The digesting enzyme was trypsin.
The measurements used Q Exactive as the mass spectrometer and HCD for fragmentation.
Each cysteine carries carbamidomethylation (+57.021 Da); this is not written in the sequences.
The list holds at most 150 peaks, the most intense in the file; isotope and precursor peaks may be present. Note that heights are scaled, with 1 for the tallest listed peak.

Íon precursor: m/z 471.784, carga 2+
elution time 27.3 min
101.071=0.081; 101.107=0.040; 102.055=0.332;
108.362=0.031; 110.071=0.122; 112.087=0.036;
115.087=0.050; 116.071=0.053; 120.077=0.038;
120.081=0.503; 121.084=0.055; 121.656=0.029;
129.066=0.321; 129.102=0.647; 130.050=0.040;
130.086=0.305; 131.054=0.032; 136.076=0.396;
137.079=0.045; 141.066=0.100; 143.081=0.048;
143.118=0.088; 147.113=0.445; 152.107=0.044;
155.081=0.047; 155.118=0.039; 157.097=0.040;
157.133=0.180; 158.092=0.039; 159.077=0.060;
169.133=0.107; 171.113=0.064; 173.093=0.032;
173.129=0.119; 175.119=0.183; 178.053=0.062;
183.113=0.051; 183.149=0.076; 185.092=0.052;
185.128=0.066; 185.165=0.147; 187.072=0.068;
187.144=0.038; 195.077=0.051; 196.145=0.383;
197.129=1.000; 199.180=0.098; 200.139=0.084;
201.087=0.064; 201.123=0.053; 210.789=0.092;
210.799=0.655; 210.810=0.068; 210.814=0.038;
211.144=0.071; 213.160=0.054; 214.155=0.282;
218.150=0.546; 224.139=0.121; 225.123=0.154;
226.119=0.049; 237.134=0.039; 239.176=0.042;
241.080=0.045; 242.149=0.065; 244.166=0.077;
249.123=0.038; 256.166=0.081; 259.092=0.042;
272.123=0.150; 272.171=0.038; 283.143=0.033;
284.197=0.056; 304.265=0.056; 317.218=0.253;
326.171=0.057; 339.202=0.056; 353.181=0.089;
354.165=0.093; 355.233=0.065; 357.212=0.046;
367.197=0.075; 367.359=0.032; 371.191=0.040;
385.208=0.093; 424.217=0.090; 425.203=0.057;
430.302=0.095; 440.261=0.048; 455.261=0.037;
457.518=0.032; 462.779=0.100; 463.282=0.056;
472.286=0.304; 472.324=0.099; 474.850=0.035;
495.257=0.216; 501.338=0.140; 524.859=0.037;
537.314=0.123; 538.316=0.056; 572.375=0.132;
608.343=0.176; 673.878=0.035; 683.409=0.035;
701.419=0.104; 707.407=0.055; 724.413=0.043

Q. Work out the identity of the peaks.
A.
- 147.113: y1
- 218.150: y2
- 317.218: y3
- 430.302: y4
- 501.338: y5
- 572.375: y6
- 701.419: y7
- 242.149: b2
- 371.191: b3
- 129.102: y1-H2O
- 130.086: y1-NH3
- 200.139: y2-H2O
- 201.123: y2-NH3
- 683.409: y7-H2O
- 224.139: b2-H2O
- 225.123: b2-NH3
- 353.181: b3-H2O
- 354.165: b3-NH3
- 424.217: b4-H2O
- 425.203: b4-NH3
- 495.257: b5-H2O
- 608.343: b6-H2O
- 707.407: b7-H2O
- 101.071: a1
- 214.155: a2
- 462.779: precursor-H2O++
- 256.166: int AAL
- 272.123: int EAA
- 284.197: int ALV
- 355.233: int AALV
- 385.208: int IEAA
- 101.107: imm K
- 102.055: imm E
- 463.282: precursor-H2O++ isotope

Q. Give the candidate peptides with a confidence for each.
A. QIEAALVAK, 0.99

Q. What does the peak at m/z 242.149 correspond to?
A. m/z 242.149 = b2; the first 2 residues (QI), charge 1+.

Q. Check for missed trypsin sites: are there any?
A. The peptide contains none.